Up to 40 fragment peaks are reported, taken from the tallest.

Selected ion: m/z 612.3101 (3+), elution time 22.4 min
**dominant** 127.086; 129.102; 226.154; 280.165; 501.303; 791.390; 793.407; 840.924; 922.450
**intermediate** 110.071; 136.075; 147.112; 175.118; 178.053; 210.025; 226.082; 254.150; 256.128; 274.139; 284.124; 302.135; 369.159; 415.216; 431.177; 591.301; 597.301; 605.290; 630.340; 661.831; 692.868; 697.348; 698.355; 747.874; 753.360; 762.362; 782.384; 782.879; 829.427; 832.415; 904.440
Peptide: [+57.0215]-PVSTALHQDGSQERPR, 75%
Peak labels: 791.390: y(14)++; 127.086: a(1)+; 840.924: y(15)++; 226.154: a(2)+; 829.427: y(7)+; 747.874: y(13)++; 415.216: y(7)++; 175.118: y(1)+; 605.290: y(10)++; 782.879: y(14)-NH3++; 661.831: y(11)++; 254.150: b(2)+; 782.384: b(14)++; 832.415: y(15)-NH3++; 697.348: y(12)++; 110.071: H immonium

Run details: Sample from Mus musculus. Sample details: material: keratinocytes; genotype: Cre-inducible TurboID-MAP3K1 transgenic. The digest was prepared with trypsin. These are HCD spectra acquired on Orbitrap Eclipse.